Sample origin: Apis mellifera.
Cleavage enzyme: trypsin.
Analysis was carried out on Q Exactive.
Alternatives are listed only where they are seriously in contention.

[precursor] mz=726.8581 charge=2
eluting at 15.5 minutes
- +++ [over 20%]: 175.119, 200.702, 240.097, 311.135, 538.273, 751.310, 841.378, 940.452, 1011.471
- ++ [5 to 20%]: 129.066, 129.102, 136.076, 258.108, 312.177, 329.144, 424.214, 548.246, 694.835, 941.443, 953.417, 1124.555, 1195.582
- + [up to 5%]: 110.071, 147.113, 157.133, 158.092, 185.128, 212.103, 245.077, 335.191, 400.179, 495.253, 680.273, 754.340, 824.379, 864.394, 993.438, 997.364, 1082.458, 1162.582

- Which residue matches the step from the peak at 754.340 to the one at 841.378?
  For a gap of 87.038, the match is serine (S), with residue mass 87.032.

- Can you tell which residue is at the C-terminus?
  R, arginine.

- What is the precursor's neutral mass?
  That works out to 1451.702 Da: (m/z − 1.00728) × 2.

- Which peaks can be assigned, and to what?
  y1 at 175.119, y2 at 312.177, y4 at 538.273, y6 at 754.340, y7 at 841.378, y8 at 940.452, y9 at 1011.471, y10 at 1124.555, b2 at 258.108, b3 at 329.144, y1-NH3 at 158.092, b2-H2O at 240.097, b3-H2O at 311.135, b4-H2O at 424.214, b5-H2O at 495.253, internal-AL-CO at 157.133, internal-AL at 185.128, H immonium at 110.071

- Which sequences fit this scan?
  EQALAVSTDPEHR (0.99)

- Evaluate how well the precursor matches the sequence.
  The computed m/z is 726.8575; the error is therefore +0.8 ppm.

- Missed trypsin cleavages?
  There are none.